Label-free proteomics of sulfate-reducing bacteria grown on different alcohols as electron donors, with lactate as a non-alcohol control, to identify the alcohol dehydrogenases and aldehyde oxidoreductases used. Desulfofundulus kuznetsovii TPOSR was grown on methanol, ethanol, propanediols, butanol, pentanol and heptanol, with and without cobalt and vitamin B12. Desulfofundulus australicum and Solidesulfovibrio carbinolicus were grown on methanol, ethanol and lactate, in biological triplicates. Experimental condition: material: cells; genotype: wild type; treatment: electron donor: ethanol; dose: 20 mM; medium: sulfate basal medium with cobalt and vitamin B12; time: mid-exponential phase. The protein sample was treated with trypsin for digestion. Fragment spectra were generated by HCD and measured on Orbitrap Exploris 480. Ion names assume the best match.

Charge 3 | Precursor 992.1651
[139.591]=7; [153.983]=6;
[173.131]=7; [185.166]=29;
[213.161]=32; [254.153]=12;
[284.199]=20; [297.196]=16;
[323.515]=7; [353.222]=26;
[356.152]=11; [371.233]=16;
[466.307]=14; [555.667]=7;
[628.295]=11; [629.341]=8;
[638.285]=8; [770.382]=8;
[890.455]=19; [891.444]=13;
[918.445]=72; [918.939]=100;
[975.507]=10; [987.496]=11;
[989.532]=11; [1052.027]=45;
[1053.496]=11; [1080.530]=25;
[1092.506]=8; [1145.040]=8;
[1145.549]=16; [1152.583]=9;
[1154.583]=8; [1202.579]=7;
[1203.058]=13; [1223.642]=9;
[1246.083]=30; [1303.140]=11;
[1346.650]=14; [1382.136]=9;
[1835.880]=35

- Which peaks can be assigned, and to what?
  629.34 y4; 890.46 y6 +FN; 989.53 y7 +V; 1152.58 y8 +Y; 1223.64 y9 +A; 1835.88 y14; 918.45 y14(2+); 1052.03 y17(2+) +PGI; 1080.53 y18(2+) +G; 1145.04 y19(2+) +E; 1202.58 y20(2+) +D; 1246.08 y21(2+) +S; 213.16 b2 +VL; 284.20 b3 +A; 371.23 b4 +S; 353.22 b4-H2O; 466.31 b5-H2O; 185.17 a2; 918.94 y14(2+) isotope; 1145.55 y19(2+) isotope

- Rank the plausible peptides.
  1. VLASISDEGPGIPEEEQAYVFNKYYR (99%)

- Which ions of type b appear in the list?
  b2, b3 and b4.

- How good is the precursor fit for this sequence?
  Calc. m/z 992.1538, error +11.4 ppm.

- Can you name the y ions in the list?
  y4, y6, y7, y8, y9, y14, y17, y18, y19, y20 and y21.

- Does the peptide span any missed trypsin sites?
  Yes; the enzyme missed 1, after K23.